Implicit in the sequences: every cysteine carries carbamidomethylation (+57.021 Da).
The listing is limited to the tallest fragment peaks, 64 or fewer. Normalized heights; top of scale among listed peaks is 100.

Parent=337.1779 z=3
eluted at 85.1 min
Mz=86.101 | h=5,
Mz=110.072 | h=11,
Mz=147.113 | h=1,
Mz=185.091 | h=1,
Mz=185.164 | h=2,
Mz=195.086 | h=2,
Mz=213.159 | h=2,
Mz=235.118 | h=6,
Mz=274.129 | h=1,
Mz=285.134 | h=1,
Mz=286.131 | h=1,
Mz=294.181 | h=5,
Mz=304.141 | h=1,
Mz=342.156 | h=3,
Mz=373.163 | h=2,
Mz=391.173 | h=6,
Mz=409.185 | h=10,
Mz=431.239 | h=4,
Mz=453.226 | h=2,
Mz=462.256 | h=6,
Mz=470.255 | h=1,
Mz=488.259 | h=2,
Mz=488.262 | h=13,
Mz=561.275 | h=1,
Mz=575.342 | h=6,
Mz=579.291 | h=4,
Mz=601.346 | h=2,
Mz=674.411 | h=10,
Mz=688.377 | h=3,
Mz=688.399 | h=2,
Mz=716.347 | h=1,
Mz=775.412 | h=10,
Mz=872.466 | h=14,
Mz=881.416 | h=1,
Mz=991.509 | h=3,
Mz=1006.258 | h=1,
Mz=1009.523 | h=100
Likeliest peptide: HPSSLGHFK
Posterior probability: 0.99
Modifications: none; Molecular formula: C46H68N14O12; Matched intensity: 79%; Backbone bonds with an ion: 8 of 8; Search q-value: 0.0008; Protein match: ADP-glyceromanno-heptose 6-epimerase (rfaD, A0AAE7PIW7); Protein's organism: Helicobacter pylori; Measured neutral mass: 1008.512 Da; Order taken from the database: none
Interpreted peaks: y1 147.11; y2 294.18; y3 431.24; y4 488.26; y5 601.35; y6 688.38; y7 775.41; y8 872.47; b2 235.12; b4 409.19; b6 579.29; b7 716.35; y4-H2O 470.26; b3-H2O 304.14; b4-H2O 391.17; b6-H2O 561.28; precursor 1009.52; GHF internal 342.16; imm H 110.07

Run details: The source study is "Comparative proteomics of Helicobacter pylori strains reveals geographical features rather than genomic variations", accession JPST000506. Sample conditions: organism: Helicobacter pylori. Enzyme used for proteolysis: trypsin.